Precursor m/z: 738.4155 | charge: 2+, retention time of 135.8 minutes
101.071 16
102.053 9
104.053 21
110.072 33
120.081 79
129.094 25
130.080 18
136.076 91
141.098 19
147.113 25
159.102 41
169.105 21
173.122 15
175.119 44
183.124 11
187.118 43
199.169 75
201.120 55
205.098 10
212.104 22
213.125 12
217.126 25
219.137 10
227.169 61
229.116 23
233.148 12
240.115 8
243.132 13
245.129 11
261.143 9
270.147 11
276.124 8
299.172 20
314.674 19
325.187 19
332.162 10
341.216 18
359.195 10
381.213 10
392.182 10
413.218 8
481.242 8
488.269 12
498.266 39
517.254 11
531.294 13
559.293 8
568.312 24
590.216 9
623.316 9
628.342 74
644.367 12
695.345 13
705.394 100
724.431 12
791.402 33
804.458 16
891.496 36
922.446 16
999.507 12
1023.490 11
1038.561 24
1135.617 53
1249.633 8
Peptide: LLNPFSVPNLYAK
Assignment confidence: 99%
PTMs: none
Calculated mass: 1474.8184 Da
Precursor error: -1.3 ppm
Intensity explained: 36%
Bonds covered: 7 of 12
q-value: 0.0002
Source protein: Stress-induced-phosphoprotein 1 (STIP1, A0A8V0X7X7)
Location: 131-143
Stretches of unproven order: L1-N3, P8-L10, Y11-A12
Annotation:
imm(F)	120.081
imm(Y)	136.076
y1	147.113
y2-NH3	201.120
internal LNP	325.187
internal PFS	332.162
b3	341.216
y3	381.213
y10++	568.312
y6	705.394
y7	804.458
y8	891.496
y9	1038.561
y10	1135.617
Probable second peptide in the scan: DLYANTVLSGGTTMYPGIADR (3+, m/z 739.03): y1 175.119, b2 229.116, b3 392.182, y6 628.342, y7 791.402, y8 922.446, y9 1023.490

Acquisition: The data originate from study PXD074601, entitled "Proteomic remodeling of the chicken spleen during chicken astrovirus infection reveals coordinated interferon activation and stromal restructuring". The sample was taken from Gallus gallus. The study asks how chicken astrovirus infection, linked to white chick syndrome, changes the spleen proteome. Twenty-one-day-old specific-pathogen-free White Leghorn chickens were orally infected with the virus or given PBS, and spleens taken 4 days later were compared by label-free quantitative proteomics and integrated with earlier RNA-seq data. Experimental condition: strain: specific-pathogen-free White Leghorn; material: spleen; time: 4 days post-infection. The digesting enzyme was trypsin. Acquired on Q Exactive.